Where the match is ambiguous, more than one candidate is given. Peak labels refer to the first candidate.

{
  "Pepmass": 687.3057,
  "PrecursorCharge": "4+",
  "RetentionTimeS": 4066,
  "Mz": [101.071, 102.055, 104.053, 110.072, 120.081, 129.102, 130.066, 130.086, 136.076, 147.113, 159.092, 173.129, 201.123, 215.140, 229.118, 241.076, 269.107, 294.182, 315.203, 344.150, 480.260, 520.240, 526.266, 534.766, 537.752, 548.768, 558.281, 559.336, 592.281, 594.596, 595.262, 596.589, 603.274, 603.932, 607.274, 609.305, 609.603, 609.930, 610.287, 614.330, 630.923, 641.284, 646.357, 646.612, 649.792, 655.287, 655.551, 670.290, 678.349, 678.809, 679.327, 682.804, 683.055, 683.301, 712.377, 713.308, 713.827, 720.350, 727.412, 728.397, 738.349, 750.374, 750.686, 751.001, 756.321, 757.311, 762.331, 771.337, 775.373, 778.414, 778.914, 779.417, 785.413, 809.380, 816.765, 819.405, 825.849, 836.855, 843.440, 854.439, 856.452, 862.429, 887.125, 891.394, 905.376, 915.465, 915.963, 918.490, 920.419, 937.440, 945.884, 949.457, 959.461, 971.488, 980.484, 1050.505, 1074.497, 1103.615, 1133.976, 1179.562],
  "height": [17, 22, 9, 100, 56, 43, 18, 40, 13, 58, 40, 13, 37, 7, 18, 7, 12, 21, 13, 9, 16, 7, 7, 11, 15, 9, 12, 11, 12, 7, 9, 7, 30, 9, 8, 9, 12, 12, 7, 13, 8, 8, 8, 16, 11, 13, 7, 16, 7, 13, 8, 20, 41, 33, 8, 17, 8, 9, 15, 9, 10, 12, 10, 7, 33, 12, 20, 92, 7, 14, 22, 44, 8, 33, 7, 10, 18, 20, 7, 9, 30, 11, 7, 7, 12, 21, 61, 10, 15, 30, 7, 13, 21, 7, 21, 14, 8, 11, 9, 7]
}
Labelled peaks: 110.072 imm(H); 771.337 b13++; 147.113 y1+; 120.081 imm(F); 129.102 y1-H2O+; 683.055 parent-NH3++++; 159.092 imm(W); 130.086 y1-NH3+; 683.301 parent-NH3++++ 13C; 809.380 y6+; 756.321 b19+++; 856.452 b7+; 603.274 y9++; 937.440 y7+; 102.055 a1+; 959.461 b8+; 294.182 y2+; 682.804 parent-H2O++++; 762.331 b13-H2O++; 836.855 b14++; 825.849 y13++; 101.071 imm(Q); 713.308 b18+++; 480.260 y3+; 670.290 b17+++; 646.612 b16+++; 920.419 y7-NH3+; 537.752 y8++; 727.412 b6+; 614.330 b5+; 269.107 internal-MH; 905.376 b15++; 592.281 b10++; 649.792 b11++; 738.349 y5+; 1133.976 b19++; 609.305 y4+; 603.932 b15+++; 548.768 b9++; 104.053 imm(M); 713.827 b12++; 630.923 y15+++; 641.284 b11-NH3++; 1074.497 y8+; 945.884 y15++; 241.076 internal-CH; 215.140 a2+; 596.589 y14+++
Putative IDs: {"EIRSQLECHSDQN[+0.9840]MHQAEEWFK": 0.98}
Formula: C116H172N34O40S2 | Explained intensity: 62% | Bonds covered: 17 of 21 | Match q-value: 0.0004 | From protein: Neurofilament medium polypeptide (Nefm, P08553) | Protein positions: 270-291 | Order not shown by the fragments: E1-Q5

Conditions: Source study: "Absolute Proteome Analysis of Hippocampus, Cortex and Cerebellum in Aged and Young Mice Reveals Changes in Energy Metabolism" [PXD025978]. Sampled organism(s): Mus musculus. Recorded for this sample: strain: C57BL/10J; extract: SDS lysate, MED FASP LysC and trypsin digest. Cleavage enzyme: trypsin. Note that the data were acquired on Q Exactive HF with HCD fragmentation.